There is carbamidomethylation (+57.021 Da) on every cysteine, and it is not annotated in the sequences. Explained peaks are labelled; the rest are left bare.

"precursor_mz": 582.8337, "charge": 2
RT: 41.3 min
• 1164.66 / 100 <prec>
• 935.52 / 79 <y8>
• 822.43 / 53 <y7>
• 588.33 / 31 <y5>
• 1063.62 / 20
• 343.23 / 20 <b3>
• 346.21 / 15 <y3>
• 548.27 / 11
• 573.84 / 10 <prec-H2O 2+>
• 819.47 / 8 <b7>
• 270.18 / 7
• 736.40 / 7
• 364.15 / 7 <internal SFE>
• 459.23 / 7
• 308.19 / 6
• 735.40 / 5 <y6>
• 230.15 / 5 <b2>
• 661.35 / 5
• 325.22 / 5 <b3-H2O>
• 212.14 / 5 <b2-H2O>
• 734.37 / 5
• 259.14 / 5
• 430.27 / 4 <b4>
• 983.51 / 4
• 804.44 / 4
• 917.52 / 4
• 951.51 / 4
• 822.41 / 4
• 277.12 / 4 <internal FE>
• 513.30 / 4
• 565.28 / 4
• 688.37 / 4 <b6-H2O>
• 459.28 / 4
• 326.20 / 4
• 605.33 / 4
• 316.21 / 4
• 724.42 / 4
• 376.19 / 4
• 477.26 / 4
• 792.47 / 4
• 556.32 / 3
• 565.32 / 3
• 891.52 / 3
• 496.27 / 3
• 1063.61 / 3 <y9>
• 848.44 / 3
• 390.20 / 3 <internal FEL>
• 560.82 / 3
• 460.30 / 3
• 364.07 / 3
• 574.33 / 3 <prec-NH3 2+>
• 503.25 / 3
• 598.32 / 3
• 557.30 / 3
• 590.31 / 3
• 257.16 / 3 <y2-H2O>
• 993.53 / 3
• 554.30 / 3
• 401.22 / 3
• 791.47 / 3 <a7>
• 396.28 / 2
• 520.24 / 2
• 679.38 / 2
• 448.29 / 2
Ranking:
1. TKLSFELAQK	0.99
Elemental formula: C53H89N13O16
Bond coverage: 6 of 9
Protein: Aspartate carbamoyltransferase catalytic subunit (pyrB, A5FB79)
Organism: Flavobacterium johnsoniae
Residues the ladder does not order: E6-L7, A8-K10

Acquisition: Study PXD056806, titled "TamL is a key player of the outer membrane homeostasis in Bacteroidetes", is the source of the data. The sample material stems from Flavobacterium johnsoniae. Sample details: medium: CYE medium. The proteins were cleaved with trypsin. Note that the instrument was timsTOF Pro.